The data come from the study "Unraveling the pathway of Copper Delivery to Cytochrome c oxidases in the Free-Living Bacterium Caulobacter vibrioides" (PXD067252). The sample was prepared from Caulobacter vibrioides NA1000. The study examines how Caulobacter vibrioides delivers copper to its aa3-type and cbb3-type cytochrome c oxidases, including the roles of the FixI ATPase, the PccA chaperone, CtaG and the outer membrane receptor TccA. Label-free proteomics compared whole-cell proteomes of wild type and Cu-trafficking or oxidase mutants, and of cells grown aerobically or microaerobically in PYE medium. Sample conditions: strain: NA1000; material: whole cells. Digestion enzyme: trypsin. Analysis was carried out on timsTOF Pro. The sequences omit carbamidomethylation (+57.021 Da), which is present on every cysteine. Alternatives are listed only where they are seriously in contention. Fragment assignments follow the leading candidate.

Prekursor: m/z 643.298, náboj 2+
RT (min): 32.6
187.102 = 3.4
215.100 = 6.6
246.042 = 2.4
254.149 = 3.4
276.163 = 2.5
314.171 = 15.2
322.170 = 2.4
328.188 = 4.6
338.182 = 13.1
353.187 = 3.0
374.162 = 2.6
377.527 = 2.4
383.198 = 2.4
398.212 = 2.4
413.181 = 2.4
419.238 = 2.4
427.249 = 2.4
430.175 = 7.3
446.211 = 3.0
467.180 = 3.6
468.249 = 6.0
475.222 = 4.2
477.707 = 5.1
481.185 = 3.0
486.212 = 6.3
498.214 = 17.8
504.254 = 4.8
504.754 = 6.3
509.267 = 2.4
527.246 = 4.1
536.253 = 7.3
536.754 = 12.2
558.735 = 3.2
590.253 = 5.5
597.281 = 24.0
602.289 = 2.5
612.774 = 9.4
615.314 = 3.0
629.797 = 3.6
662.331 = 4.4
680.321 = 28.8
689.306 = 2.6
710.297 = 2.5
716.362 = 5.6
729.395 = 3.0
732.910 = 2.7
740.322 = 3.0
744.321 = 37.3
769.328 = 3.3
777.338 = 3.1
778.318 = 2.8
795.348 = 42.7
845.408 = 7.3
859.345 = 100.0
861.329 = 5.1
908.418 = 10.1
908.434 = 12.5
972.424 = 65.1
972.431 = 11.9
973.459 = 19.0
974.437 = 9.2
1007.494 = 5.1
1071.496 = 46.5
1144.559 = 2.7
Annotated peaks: y(2) (338.182); y(3) (498.214); y(4) (597.281); y(5) (744.321); y(6) (859.345); y(6)++ (430.175); y(7) (972.431); y(8) (1071.496); y(8)++ (536.253); b(2) (215.100); b(3) (314.171); b(4) (427.249); y(3)-NH3 (481.185); y(5)-CH4SO (680.321); y(6)-CH4SO (795.348); y(7)-CH4SO (908.434); y(7)-H2O++ (477.707); y(8)-CH4SO (1007.494); y(8)-CH4SO++ (504.254); y(8)-H2O++ (527.246); int. VID (328.188); int. VIDM(ox) (475.222)
Match: DVVIDM(ox)VCYR
Match confidence: 99%
Modifications: oxidation on M6; Molecular formula: C54H88N14O18S2; Intensity explained: 62%; Cleavages seen: 7 of 9; Source protein: 2-oxoglutarate dehydrogenase E1 component (sucA, A0A0H3C4B5); Residues: 486-495; Protein's organism: Caulobacter vibrioides